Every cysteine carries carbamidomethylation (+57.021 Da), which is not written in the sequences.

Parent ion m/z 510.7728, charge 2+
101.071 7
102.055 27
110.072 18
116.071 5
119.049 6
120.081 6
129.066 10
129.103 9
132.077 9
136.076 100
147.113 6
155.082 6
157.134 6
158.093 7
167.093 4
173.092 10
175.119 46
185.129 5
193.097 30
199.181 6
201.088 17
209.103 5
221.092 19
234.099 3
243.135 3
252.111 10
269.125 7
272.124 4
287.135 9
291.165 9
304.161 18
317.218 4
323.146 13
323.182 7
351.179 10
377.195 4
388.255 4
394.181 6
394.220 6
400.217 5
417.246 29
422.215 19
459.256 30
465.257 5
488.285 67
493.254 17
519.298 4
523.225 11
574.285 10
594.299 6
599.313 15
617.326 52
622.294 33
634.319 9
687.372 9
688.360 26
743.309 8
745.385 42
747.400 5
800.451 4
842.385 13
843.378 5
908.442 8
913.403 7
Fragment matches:
- 147.113: y1+
- 291.165: y3+
- 459.256: y5+
- 574.285: y6+
- 687.372: y7+
- 800.451: y8+
- 221.092: b2+
- 129.103: y1-H2O+
- 193.097: a2+
- 136.076: imm. Y
Possible peptides:
  GYIIDPASGK: secure, 99%
PTMs: none
Elemental formula: C46H73N11O15
Mass error: +2.2 ppm
Intensity explained: 25%
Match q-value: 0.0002
Source protein: DUF2147 domain-containing protein (TPE_1816, S5ZVH4)
Residues: 118-127
Measured neutral mass: 1019.531 Da
Order not fixed by the main ion series: G1-Y2, P6-A7, S8-G9
Probable co-eluting peptide: VGGHAAEYGAEALER (3+, m/z 510.58): y1+ 175.119, y2+ 304.161, b4+ 351.179, y3+ 417.246, b5+ 422.215, y4+ 488.285, b6+ 493.254, y5+ 617.326, b7+ 622.294, y6+ 688.360, y7+ 745.385, b9+ 842.385, y8+ 908.442

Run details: The sample: organism: Treponema pedis; material: cell pellet. The enzyme used for digestion was trypsin. These spectra were measured on Q Exactive.